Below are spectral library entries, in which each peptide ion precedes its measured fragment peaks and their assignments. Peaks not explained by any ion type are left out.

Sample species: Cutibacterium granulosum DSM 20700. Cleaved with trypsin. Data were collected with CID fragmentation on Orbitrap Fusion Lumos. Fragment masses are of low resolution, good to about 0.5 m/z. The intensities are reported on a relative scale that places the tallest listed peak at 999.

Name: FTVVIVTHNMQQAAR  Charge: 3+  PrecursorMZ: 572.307
221.2,154 <a2>;
231.2,152 <b2-H2O>;
249.1,241 <b2>;
317.2,57 <y3>;
330.2,252 <b3-H2O or b6²⁺>;
348.2,64 <b3>;
419.3,116 <a4>;
445.2,207 <y4>;
446.2,48 <y4 M+1>;
447.3,184 <b4>;
448.2,56 <b4 M+1>;
478.4,122 <y8²⁺>;
529.0,143 <y9²⁺>;
542.3,81 <b5-H2O>;
560.5,187 <b5>;
562.9,140 <b10-H2O²⁺>;
578.5,164 <y10²⁺>;
635.1,594 <y11²⁺>;
641.4,180 <b6-H2O>;
684.6,682 <y12²⁺>;
700.0,73 <b12²⁺>;
734.2,999 <y13²⁺>;
784.7,88 <y14²⁺>;
818.4,55 <y7>;
1011.6,49 <b9>
Confidence: 0.99